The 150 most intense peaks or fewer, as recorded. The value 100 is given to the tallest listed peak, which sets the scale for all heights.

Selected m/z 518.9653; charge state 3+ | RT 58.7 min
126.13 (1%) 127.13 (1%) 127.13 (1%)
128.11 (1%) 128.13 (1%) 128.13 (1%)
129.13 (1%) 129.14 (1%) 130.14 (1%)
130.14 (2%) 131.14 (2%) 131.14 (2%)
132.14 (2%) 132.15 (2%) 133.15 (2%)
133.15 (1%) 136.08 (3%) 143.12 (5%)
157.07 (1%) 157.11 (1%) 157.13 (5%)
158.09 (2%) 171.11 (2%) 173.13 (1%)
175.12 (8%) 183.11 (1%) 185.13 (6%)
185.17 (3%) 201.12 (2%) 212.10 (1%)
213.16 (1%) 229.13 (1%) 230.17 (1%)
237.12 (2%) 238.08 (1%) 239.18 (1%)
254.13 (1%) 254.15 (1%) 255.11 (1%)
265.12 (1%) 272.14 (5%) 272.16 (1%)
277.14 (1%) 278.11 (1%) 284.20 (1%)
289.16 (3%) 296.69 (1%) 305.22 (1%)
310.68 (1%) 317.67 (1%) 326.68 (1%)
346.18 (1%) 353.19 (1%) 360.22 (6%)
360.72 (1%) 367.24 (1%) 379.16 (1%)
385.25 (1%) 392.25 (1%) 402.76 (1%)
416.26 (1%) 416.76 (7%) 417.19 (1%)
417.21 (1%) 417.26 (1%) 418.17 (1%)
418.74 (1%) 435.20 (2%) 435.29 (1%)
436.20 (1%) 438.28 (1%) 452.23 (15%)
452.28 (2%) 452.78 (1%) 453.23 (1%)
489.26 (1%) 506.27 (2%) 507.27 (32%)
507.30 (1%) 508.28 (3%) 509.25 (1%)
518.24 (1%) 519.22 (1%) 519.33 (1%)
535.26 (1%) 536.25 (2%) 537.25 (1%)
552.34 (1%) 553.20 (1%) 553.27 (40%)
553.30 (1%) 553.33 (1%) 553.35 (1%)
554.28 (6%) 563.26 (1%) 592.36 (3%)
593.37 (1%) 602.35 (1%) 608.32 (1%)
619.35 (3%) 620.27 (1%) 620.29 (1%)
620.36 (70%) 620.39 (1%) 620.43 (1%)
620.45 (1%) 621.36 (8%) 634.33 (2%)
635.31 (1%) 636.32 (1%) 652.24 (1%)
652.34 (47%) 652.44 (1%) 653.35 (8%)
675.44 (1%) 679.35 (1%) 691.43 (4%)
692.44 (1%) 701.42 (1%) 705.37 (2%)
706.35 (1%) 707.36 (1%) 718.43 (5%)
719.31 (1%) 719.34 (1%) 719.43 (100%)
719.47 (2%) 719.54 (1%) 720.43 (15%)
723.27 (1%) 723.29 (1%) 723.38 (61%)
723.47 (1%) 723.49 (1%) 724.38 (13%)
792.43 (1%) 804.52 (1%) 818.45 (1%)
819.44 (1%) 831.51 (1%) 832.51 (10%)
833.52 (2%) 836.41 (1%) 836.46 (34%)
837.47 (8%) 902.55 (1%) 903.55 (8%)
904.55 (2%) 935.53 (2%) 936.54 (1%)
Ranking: {"[+304.2071]-SDIVIAVTYNR": "99%"}
Modifications: a TMTpro tag on the N-terminus; Calculated monoisotopic mass: 1553.8738 Da; Precursor mass error: +0.2 ppm; Matched intensity: 89%; Protein's organism: Mus musculus
Fragment annotation: y1 +R at 175.12; y2 +N at 289.16; y3 +Y at 452.23; y4 +T at 553.27; y4(2+) at 277.14; y5 +V at 652.34; y5(2+) at 326.68; y6 +A at 723.38; y7 +I at 836.46; y7(2+) at 418.74; y8 +V at 935.53; b1 +[+304.2071]-S at 392.25; b2 +D at 507.27; b3 +I at 620.36; b4 +V at 719.43; b5 +I at 832.51; b6 +A at 903.55; y1-H2O at 157.11; y1-NH3 at 158.09; y2-NH3 at 272.14; y3-NH3 at 435.20; y4-H2O at 535.26; y4-NH3 at 536.25; y5-H2O at 634.33; y5-NH3 at 635.31; y5-H2O(2+) at 317.67; y6-H2O at 705.37; y6-NH3 at 706.35; y6-H2O(2+) at 353.19; y7-H2O at 818.45; y7-NH3 at 819.44; b2-H2O at 489.26; b3-H2O at 602.35; b4-H2O at 701.42; a3 at 592.36; a4 at 691.43; a5 at 804.52; int AV-CO at 143.12; int IA-CO at 157.13; int AV at 171.11; int VT-CO at 173.13; int VT-H2O at 183.11; int IA at 185.13; int IV-CO at 185.17; int VT at 201.12; int IV at 213.16; int TY-CO at 237.12; int AVT-H2O at 254.15; int TY at 265.12; int AVT at 272.16; int YN at 278.11; int VIA at 284.20; int TYN at 379.16; int IAVT at 385.25; imm Y at 136.08; cleaved tag at 305.22; tag reporter at 126.13; tag reporter at 127.13; tag reporter at 127.13; tag reporter at 128.13; tag reporter at 128.13; tag reporter at 129.13; tag reporter at 129.14; tag reporter at 130.14; tag reporter at 130.14; tag reporter at 131.14; tag reporter at 131.14; tag reporter at 132.14; tag reporter at 132.15; tag reporter at 133.15; tag reporter at 133.15; y3-NH3 isotope at 436.20; y3 isotope at 453.23; b2 isotope at 508.28; y4-NH3 isotope at 537.25; a3 isotope at 593.37; y5-NH3 isotope at 636.32; y5 isotope at 653.35; a4 isotope at 692.44; y6-NH3 isotope at 707.36; b4 isotope at 720.43; y6 isotope at 724.38; b5 isotope at 833.52; y7 isotope at 837.47; b6 isotope at 904.55; y8 isotope at 936.54

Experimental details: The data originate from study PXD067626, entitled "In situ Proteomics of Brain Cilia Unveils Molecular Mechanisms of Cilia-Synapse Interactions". Derived from Mus musculus. Protein digestion was performed with trypsin. Fragment ions were generated by HCD.